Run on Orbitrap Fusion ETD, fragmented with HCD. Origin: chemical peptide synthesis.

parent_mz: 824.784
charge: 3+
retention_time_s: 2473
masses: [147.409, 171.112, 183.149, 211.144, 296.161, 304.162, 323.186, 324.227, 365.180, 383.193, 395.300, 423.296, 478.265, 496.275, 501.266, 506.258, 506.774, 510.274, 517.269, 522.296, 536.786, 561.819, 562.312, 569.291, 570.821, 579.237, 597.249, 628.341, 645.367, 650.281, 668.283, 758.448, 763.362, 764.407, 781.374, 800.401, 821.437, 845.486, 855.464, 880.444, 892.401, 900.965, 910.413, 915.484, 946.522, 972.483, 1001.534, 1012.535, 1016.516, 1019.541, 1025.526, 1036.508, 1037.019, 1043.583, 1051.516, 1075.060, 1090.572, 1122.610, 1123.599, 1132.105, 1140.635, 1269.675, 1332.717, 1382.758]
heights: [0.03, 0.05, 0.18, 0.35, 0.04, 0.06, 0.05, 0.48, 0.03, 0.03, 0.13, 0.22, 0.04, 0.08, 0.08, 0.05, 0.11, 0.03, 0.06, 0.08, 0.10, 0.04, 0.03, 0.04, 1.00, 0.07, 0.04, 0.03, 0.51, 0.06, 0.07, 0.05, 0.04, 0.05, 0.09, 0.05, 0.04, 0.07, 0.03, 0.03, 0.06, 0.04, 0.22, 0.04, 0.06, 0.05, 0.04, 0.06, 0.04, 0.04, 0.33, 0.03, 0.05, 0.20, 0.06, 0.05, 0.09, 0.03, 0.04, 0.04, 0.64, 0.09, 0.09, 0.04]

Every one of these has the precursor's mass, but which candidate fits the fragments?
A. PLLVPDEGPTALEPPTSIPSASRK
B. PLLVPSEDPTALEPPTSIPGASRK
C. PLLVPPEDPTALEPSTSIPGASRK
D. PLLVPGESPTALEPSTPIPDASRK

A; PLLVPDEGPTALEPPTSIPSASRK.

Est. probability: 0.99
Interpreted peaks: 183.15: a_2 | 211.14: b_2 | 296.16: internal PPT | 323.19: y_6^2 | 324.23: b_3 | 383.19: internal PPTS | 395.30: a_4 | 423.30: b_4 | 496.28: internal PPTSI | 522.30: y_10^2 | 561.82: y_11-H2O^2 | 562.31: y_11-NH3^2 | 570.82: y_11^2 | 597.25: internal PDEGPT | 628.34: y_6-NH3 | 645.37: y_6 | 758.45: y_7 | 764.41: b_7 | 821.44: b_8 | 845.49: y_8 | 946.52: y_9 | 1001.53: b_10-H2O | 1016.52: y_20-H2O^2 | 1019.54: b_10 | 1025.53: y_20^2 | 1043.58: y_10 | 1075.06: y_21^2 | 1090.57: b_11 | 1122.61: y_11-H2O | 1123.60: y_11-NH3 | 1140.64: y_11 | 1269.68: y_12 | 1332.72: b_13 | 1382.76: y_13